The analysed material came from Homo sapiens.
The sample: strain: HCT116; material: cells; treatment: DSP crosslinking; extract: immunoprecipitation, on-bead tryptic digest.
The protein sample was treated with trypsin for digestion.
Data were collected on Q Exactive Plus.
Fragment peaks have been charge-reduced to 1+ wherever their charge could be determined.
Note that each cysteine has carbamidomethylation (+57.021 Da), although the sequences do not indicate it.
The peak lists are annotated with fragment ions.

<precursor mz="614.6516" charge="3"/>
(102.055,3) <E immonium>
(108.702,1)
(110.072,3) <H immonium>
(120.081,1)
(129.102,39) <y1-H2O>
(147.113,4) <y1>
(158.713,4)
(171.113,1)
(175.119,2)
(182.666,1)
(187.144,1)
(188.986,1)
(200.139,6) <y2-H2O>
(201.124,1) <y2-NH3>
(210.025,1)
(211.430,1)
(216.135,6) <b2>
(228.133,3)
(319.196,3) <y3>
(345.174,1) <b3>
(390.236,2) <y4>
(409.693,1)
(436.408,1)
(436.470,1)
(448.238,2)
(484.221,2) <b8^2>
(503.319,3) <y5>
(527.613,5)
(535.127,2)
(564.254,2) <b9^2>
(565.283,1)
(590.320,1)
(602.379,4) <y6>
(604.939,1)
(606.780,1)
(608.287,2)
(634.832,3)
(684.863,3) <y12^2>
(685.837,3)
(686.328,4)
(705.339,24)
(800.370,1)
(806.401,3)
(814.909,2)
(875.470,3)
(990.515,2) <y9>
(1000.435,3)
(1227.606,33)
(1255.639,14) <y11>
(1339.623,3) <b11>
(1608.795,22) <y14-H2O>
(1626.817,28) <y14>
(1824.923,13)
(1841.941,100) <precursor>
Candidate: SKEELHQDCLVLATAK
Assignment confidence: firm, 99%
Modified residues: only the fixed ones
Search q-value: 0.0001
From protein: Gem-associated protein 5 (GEMIN5, Q8TEQ6)
Location: 859-874
Protein's organism: Homo sapiens
Measured neutral mass: 1840.933 Da